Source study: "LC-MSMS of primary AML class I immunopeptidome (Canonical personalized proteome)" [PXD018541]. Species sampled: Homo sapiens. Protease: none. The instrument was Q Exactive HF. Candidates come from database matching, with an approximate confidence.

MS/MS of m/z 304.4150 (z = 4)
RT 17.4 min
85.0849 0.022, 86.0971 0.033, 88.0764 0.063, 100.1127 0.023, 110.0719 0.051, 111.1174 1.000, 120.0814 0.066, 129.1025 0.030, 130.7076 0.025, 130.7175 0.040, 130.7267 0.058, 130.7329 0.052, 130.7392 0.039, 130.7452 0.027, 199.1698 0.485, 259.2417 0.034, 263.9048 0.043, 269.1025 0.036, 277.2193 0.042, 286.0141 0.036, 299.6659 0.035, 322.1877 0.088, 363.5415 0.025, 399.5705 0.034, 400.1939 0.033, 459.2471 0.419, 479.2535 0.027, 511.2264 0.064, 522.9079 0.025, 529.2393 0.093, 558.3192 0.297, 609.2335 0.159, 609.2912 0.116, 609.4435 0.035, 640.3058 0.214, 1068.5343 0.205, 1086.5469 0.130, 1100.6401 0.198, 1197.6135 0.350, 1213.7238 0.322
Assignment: KEQRDVHRF
Estimated probability: 0.99
Elemental formula: C52H83N19O15; Matched intensity: 32%; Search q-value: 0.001; Source protein: Ras-related GTP-binding protein A (RRAGA, Q7L523); Protein positions: 220-228; Observed mass: 1213.631 Da; Order taken from the database: Q3-D5, R8-F9
Explained peaks: 110.07 imm. H; 120.08 imm. F; 322.19 y2; 400.19 internal QRD; 459.25 y3; 479.25 y7++; 529.24 internal EQRD; 558.32 y4; 640.31 b5-NH3; 1068.53 y8-H2O; 1086.55 y8